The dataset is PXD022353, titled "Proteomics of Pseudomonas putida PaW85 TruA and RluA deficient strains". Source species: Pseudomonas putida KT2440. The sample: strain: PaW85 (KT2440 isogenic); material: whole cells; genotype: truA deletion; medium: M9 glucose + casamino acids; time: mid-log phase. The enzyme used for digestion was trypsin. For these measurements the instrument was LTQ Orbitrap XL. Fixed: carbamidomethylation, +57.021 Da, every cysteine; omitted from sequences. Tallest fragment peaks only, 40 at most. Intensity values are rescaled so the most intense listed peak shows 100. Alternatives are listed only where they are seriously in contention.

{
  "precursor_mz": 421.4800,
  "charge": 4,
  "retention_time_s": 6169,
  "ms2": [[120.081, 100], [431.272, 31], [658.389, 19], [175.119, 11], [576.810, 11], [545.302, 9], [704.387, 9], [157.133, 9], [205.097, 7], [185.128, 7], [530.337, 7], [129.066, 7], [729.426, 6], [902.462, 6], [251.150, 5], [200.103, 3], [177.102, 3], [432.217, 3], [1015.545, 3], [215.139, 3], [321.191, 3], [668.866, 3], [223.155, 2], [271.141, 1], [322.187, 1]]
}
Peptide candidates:
  FGAAAIHIEDQVGAKR: almost certain, 99%
Calculated monoisotopic mass: 1681.8900 Da; Matched intensity: 92%; Bonds covered: 10 of 15; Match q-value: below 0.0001; Neutral mass: 1681.891 Da; Order not shown by the fragments: F1-G2, A5-I6, E9-D10, G13-K15
Peak annotations: 120.08 [imm F]; 129.07 [GA internal]; 157.13 [AI-CO internal]; 175.12 [y1]; 177.10 [a2]; 185.13 [AI internal]; 200.10 [GAA internal]; 205.10 [b2]; 223.16 [IH-CO internal]; 251.15 [IH internal]; 271.14 [GAAA internal]; 321.19 [y6-NH3^2+]; 322.19 [AIH internal]; 431.27 [y4]; 530.34 [y5]; 576.81 [y10^2+]; 658.39 [y6]; 668.87 [y12^2+]; 704.39 [y13^2+]; 902.46 [y8]; 1015.55 [y9]